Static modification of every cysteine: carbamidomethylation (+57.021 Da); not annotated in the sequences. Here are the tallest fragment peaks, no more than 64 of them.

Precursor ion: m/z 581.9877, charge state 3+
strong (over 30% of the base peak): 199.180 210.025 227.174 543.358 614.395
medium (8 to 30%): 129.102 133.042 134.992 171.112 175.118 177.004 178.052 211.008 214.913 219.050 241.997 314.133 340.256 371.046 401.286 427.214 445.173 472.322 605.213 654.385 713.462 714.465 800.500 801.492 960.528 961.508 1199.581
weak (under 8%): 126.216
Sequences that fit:
- LILPTDMCSVAAALLR (confidence 99%)
Precursor error: -0.6 ppm | Matched intensity: 59% | Bonds covered: 10 of 15
Peak assignments: imm. C(cam) at 133.042 | int(VA) at 171.112 | y1 at 175.118 | a2 at 199.180 | b2 at 227.174 | int(PTD) at 314.133 | b3 at 340.256 | y3 at 401.286 | int(LPTD) at 427.214 | int(PTDM) at 445.173 | y4 at 472.322 | y5 at 543.358 | y6 at 614.395 | y7 at 713.462 | y8 at 800.500 | y9 at 960.528

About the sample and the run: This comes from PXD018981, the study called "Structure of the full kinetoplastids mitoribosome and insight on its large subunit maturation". The study's record names Leishmania tarentolae and Trypanosoma cruzi cruzi. The peptides result from digestion with trypsin. The instrument used was Q Exactive.